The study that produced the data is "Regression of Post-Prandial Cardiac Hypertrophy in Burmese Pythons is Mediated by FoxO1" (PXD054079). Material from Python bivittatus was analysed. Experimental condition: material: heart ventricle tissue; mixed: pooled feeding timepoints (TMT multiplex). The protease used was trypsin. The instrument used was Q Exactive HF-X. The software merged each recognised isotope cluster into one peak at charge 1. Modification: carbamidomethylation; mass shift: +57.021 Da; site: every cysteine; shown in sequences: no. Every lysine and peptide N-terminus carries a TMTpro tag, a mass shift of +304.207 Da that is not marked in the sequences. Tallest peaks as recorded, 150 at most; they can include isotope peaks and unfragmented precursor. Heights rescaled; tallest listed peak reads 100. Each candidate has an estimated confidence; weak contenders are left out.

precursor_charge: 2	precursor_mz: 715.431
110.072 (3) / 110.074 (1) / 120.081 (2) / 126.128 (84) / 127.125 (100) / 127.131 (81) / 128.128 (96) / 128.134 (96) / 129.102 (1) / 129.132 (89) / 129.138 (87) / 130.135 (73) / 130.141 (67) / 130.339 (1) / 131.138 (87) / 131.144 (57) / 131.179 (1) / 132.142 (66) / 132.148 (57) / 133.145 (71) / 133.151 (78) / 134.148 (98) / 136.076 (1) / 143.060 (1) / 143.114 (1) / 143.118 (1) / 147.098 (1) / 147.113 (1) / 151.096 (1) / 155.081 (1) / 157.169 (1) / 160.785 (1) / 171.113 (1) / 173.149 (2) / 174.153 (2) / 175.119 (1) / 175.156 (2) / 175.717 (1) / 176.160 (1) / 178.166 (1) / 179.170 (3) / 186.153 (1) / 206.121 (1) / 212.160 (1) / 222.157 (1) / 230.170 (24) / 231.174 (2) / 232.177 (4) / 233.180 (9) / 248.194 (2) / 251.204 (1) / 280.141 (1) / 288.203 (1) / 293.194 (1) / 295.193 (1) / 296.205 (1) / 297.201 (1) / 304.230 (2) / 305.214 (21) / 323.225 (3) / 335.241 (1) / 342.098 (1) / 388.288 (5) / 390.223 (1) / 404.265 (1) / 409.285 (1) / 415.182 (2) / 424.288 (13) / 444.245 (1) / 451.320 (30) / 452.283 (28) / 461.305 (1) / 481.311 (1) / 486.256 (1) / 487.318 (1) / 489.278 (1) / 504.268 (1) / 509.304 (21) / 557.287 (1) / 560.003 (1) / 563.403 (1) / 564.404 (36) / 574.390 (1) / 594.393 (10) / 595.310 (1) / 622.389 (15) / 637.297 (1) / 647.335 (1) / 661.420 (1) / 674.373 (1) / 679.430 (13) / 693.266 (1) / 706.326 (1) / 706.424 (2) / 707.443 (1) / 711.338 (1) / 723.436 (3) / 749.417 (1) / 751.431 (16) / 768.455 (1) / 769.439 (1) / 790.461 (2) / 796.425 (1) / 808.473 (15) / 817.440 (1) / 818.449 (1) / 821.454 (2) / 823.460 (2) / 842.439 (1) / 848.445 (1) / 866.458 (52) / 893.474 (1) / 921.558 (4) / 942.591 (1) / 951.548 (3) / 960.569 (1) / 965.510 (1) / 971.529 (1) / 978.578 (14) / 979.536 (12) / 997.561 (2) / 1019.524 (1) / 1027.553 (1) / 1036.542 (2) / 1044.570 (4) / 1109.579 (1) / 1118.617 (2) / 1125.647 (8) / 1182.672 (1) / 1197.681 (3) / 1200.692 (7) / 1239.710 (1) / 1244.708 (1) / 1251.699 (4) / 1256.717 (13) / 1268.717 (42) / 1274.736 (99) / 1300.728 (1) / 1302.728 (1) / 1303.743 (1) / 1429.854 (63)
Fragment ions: 451.320: y1+ | 564.404: y2+ | 679.430: y3+ | 808.473: y4+ | 921.558: y5+ | 978.578: y6+ | 452.283: b1+ | 509.304: b2+ | 622.389: b3+ | 751.431: b4+ | 866.458: b5+ | 979.536: b6+ | 661.420: y3-H2O+ | 790.461: y4-H2O+ | 960.569: y6-H2O+ | 848.445: b5-H2O+ | 424.288: a1+ | 481.311: a2+ | 594.393: a3+ | 723.436: a4+ | 951.548: a6+ | 706.424: parent-H2O++ | 1429.854: parent+ | 143.118: internal-GI-CO | 171.113: internal-GI | 415.182: internal-GIED | 120.081: imm(F) | 305.214: tag ion | 126.128: reporter | 127.125: reporter | 127.131: reporter | 128.128: reporter | 128.134: reporter | 129.132: reporter | 129.138: reporter | 130.135: reporter | 130.141: reporter | 131.138: reporter | 131.144: reporter | 132.142: reporter | 132.148: reporter | 133.145: reporter | 133.151: reporter | 134.148: reporter
Call: FGIEDLK
Est. probability: 0.99
Mods: only the fixed ones
Monoisotopic mass: 1428.8474 Da
Cleavages seen: 6 of 6
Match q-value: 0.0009
Source protein: Thymocyte nuclear protein 1 (THYN1, A0A9F5N051)
Location: 81-87
Measured neutral mass: 1428.847 Da
Residues whose order the peaks leave open: none